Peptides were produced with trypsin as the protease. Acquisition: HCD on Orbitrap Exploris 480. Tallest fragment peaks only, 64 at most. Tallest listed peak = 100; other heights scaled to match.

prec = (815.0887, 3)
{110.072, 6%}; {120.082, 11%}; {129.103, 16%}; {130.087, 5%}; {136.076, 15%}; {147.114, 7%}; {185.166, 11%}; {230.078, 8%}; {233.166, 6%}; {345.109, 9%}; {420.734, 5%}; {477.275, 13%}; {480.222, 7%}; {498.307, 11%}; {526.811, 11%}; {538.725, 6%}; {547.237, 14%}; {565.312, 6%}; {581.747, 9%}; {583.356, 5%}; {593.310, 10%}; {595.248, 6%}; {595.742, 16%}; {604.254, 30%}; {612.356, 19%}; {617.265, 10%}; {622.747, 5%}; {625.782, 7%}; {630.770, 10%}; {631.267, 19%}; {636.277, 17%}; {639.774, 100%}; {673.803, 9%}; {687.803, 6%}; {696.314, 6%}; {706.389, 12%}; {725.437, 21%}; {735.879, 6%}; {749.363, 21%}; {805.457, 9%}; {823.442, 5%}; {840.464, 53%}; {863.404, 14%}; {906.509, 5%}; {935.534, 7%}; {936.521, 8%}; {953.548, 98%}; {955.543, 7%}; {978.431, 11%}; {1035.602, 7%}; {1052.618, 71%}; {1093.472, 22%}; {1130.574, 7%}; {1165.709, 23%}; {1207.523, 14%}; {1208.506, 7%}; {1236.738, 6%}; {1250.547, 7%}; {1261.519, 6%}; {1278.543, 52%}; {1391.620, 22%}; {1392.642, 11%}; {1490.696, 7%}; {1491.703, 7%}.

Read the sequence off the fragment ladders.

The precursor sits at m/z 815.0887 with charge 3+, so the neutral mass is 2442.244 Da.

The y series goes from the C-terminus, and its starting value is water plus a proton (19.018):
y1 147.114: +128.096 = K
y? 498.307: +351.193 = a gap of unknown composition
y? 612.356: +114.049 = N
y? 725.437: +113.081 = L/I
y? 840.464: +115.027 = D
y? 953.548: +113.084 = L/I
y? 1052.618: +99.070 = V
y? 1165.709: +113.091 = L/I
y? 1236.738: +71.029 = A
From the last y ion to the whole peptide (MH+): 1206.51 = a gap of unknown composition

Here is the b series, read from the N-terminus and starting from a proton (1.007):
b? 636.277: +635.270 = a gap of unknown composition
b? 749.363: +113.086 = L/I
b? 863.404: +114.041 = N
b? 978.431: +115.027 = D
b? 1093.472: +115.041 = D
b? 1207.523: +114.051 = N
b? 1278.543: +71.020 = A
b? 1391.620: +113.077 = L/I
b? 1490.696: +99.076 = V

That gives (635.270 Da)LNDDNALVLDLN(351.193 Da)K; these steps do not settle the rest. Each L may be isoleucine.

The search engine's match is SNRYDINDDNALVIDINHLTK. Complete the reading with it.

SNRYD accounts for the 635.270 gap (calc. 635.266).
HLT accounts for the 351.193 gap (calc. 351.191).
Calculated mass 2442.214 Da; observed 2442.244 Da.

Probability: 99%
Explained peaks: 110.072 is Imm-H | 129.103 is y1-18 | 130.087 is y1-17 | 136.076 is Imm-Y | 147.114 is y1 | 230.078 is internal ND | 345.109 is internal NDD | 420.734 is y7^2 | 477.275 is y8^2 | 480.222 is internal DINH | 498.307 is y4 | 526.811 is y9^2 | 538.725 is b9-17^2 | 547.237 is b9^2 | 583.356 is y10^2 | 595.248 is b10-18^2 | 595.742 is b10-17^2 | 604.254 is b10^2 | 612.356 is y5 | 630.770 is b11-18^2 | 631.267 is b11-17^2 | 636.277 is b5 | 639.774 is b11^2 | 687.803 is b12-17^2 | 696.314 is b12^2 | 725.437 is y6 | 749.363 is b6 | 823.442 is y7-17 | 840.464 is y7 | 863.404 is b7 | 935.534 is y8-18 | 936.521 is y8-17 | 953.548 is y8 | 978.431 is b8 | 1035.602 is y9-17 | 1052.618 is y9 | 1093.472 is b9 | 1165.709 is y10 | 1207.523 is b10 | 1236.738 is y11 | 1250.547 is a11 | 1261.519 is b11-17 | 1278.543 is b11 | 1391.620 is b12 | 1490.696 is b13 | 1491.703 is b13 M+1